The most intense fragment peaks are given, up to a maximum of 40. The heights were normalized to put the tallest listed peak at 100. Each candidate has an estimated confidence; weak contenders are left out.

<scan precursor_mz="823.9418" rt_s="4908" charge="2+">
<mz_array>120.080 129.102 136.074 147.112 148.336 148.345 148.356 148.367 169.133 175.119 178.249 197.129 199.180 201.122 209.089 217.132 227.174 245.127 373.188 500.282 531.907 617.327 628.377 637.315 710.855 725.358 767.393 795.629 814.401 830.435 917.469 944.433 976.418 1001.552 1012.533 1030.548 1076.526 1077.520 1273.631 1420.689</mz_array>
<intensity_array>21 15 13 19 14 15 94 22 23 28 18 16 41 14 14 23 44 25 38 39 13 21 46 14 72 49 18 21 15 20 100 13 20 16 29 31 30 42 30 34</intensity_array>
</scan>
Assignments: y1 +R (175.119); y4 +PID (500.282); y5 +K (628.377); y7 +SD (830.435); y8 +S (917.469); y9 +I (1030.548); y12 +GDA (1273.631); y12(2+) (637.315); y13 +F (1420.689); y13(2+) (710.855); y14(2+) +L (767.393); b2 +IL (227.174); b6 (617.327); y9-18 (1012.533); a2 (199.180); IS internal (201.122); imm. F (120.080)
Peptide: ILFGDAISSDKPIDR, probability 99%
Modifications: none; Molecular formula: C73H119N19O24; Error: +0.9 ppm; Explained intensity: 52%; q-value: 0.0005; Observed mass: 1645.869 Da; Residues the ladder does not order: G4-A6, S9-D10, P12-D14

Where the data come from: Sample details: organism: Saccharomyces cerevisiae. Proteins were subjected to digestion with trypsin. Fragmentation by HCD.